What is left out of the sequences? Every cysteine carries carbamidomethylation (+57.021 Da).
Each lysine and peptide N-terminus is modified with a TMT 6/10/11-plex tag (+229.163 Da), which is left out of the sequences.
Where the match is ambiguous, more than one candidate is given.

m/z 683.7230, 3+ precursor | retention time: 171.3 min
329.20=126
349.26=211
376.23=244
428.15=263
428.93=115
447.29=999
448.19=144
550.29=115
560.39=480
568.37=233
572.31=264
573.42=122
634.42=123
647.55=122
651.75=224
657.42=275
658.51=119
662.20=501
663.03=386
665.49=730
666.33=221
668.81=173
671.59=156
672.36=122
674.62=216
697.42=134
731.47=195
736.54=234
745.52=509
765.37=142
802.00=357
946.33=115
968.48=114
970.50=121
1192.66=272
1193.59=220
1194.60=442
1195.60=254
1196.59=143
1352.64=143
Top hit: VW[+3.9949]FVSNIDGTHIAK
How sure: 0.85
Calculated monoisotopic mass: 2048.1461 Da
Measured neutral mass: 2048.147 Da
Stretches of unproven order: W2-V4, S5-I7, G9-T10
Annotation:
329.20  b1
349.26  y4 2+
376.23  y1
447.29  y2
448.19  y2 isotope
560.39  y3
697.42  y4
736.54  b11-H2O 2+
745.52  b11 2+
765.37  b4
802.00  b12 2+
970.50  y7
1194.60  b8
1195.60  b8 isotope
1352.64  b10

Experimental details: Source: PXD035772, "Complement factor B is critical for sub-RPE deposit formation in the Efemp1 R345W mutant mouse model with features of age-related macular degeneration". Derived from Mus musculus. Protease for the digest: trypsin. Acquired on Orbitrap Fusion Lumos with CID. Expect fragment mass errors of up to 0.5 m/z.